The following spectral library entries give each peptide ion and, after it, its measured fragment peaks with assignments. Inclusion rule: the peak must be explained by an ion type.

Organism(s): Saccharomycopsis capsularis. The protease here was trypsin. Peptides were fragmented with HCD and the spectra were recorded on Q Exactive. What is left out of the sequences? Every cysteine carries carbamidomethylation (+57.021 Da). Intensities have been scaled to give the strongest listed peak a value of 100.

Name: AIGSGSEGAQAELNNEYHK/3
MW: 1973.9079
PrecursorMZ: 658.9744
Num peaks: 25
101.071 4 Q immonium
110.071 6 H immonium
129.102 3 y1-18
143.117 5 internal IG-28
145.060 4 internal GS
147.113 5 y1
157.133 100 a2
171.111 3 internal IG
185.127 22 b2
217.081 2 internal SE
242.149 4 b3
257.123 3 internal GAQ
284.169 5 y2
315.162 3 internal IGSG
447.230 4 y3
687.322 4 y12(2+)
690.315 6 y5
712.319 3 b9-18
804.355 9 y6
895.893 6 y17(2+)
917.447 12 y7
1046.475 6 y8
1117.515 5 y9
1228.550 5 y10-17
1373.617 3 y12
Probability correct: 99%